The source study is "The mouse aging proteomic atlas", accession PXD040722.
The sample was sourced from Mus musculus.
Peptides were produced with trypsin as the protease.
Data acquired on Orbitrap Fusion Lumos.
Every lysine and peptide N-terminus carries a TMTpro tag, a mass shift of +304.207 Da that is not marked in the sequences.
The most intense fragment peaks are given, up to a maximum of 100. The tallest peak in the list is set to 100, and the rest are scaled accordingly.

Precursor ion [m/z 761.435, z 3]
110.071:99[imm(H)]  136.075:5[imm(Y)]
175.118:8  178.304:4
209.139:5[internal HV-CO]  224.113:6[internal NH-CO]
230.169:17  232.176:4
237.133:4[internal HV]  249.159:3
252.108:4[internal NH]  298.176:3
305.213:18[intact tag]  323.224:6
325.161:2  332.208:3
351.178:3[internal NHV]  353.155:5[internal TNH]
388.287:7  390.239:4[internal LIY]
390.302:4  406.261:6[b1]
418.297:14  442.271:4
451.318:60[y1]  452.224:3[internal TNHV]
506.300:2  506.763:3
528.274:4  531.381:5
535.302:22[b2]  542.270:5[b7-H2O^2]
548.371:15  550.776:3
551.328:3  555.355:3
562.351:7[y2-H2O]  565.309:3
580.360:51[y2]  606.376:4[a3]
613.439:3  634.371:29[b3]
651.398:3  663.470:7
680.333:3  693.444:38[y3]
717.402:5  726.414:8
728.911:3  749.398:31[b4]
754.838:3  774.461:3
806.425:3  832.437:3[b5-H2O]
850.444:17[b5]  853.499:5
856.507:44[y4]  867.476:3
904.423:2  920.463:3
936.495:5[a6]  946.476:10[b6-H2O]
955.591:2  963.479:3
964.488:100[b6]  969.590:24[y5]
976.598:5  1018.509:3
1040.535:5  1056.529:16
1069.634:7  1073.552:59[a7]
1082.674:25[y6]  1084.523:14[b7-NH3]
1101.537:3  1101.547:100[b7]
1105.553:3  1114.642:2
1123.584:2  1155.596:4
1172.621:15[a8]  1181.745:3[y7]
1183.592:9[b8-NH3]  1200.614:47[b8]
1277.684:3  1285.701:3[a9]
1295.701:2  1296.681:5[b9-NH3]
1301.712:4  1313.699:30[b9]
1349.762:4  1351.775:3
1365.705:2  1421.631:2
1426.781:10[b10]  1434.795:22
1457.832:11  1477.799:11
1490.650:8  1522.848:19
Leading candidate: TEVN(+0.98)TNHVLIYIEK (very high, 99%)
Chemical formula: C91[13C]14H170N20[15N]4O31; Calculated monoisotopic mass: 2281.2815 Da; Share of listed intensity explained: 74%; Bonds covered: 13 of 13; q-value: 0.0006; Taxon: Mus musculus; Order not shown by the fragments: none